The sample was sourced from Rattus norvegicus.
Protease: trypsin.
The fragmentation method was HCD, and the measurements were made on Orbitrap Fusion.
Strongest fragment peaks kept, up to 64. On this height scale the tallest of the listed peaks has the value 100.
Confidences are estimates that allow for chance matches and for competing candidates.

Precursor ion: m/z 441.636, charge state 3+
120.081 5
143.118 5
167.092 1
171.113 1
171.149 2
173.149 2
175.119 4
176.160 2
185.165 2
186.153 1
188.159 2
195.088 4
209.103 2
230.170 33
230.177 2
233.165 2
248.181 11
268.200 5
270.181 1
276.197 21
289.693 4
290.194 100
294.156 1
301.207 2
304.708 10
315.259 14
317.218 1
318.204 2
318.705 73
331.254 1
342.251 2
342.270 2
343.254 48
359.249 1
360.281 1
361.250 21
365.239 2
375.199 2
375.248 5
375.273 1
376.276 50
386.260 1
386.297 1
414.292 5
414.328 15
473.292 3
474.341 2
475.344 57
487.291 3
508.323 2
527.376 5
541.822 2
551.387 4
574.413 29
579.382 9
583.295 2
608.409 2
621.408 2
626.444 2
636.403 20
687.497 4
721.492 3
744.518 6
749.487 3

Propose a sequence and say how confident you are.
- (+229.16)-LVHGLVVK(+229.16) [99%]

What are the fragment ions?
y1 (376.276); y2 (475.344); y3 (574.413); y4 (687.497); y5 (744.518); b1 (343.254); b3 (579.382); b3(2+) (290.194); b4 (636.403); b4(2+) (318.705); b5 (749.487); b5(2+) (375.248); y1-NH3 (359.249); a1 (315.259); a2 (414.328); a3 (551.387); a4 (608.409); a5 (721.492); int(GL-CO) (143.118); int(HG-CO) (167.092); int(GL) (171.113); int(HG) (195.088); int(GLV) (270.181); int(VHG) (294.156); whole tag (230.170)

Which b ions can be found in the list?
b1, b3, b4 and b5.